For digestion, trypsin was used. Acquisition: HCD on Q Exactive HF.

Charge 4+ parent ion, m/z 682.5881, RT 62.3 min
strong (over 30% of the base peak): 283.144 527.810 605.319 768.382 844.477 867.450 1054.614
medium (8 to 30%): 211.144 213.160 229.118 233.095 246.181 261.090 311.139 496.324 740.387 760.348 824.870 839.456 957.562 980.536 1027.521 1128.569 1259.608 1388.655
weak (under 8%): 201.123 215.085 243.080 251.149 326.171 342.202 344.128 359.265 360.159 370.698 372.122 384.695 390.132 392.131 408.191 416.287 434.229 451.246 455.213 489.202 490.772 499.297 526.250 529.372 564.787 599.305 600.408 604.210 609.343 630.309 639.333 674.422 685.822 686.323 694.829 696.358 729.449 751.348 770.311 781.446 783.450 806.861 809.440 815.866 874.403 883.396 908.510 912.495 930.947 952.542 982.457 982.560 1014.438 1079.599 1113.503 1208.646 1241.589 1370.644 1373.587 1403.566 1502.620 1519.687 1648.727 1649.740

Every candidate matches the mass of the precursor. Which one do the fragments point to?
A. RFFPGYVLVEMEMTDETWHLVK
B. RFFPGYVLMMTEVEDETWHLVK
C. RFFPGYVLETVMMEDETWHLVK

Answer: A (RFFPGYVLVEMEMTDETWHLVK).

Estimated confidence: 99%
Peak identities: b6 at 768.382 | b7 at 867.450 | b5 at 605.319 | y9 at 1128.569 | b8 at 980.536 | a7 at 839.456 | y10 at 1259.608 | a6 at 740.387 | int EM at 261.090 | int VE at 229.118 | y8 at 1027.521 | y13++ at 824.870 | int VL at 213.160 | int MT at 233.095 | y4 at 496.324 | y2 at 246.181 | y11 at 1388.655 | y12++ at 760.348 | y14++ at 874.403 | y7 at 912.495 | y13-H2O++ at 815.866 | y6 at 783.450 | int VE-CO at 201.123 | y3 at 359.265 | int EME at 390.132 | a8 at 952.542 | int EME-H2O at 372.122 | int LVE at 342.202 | y12 at 1519.687 | int EM-H2O at 243.080 | b3 at 451.246 | y10++ at 630.309 | b6++ at 384.695 | y15++ at 930.947 | b7++ at 434.229 | y11++ at 694.829 | int VEME at 489.202 | int MT-H2O at 215.085 | int VEM at 360.159 | y13 iso1 at 1649.740 | y9++ at 564.787 | y13 at 1648.727 | y11-NH3++ at 686.323 | y11-H2O at 1370.644 | b9 at 1079.599 | y11-H2O++ at 685.822 | b8++ at 490.772 | b20++ at 1241.589 | b10 at 1208.646 | int HL at 251.149 | int MEM at 392.131
Probable co-eluting peptide: FYPIDEALGLVK (2+), giving b2 at 311.139 | b3 at 408.191 | y4 at 416.287 | y5 at 529.372 | y6 at 600.408 | y7 at 729.449 | y8 at 844.477 | y9 at 957.562 | y10 at 1054.614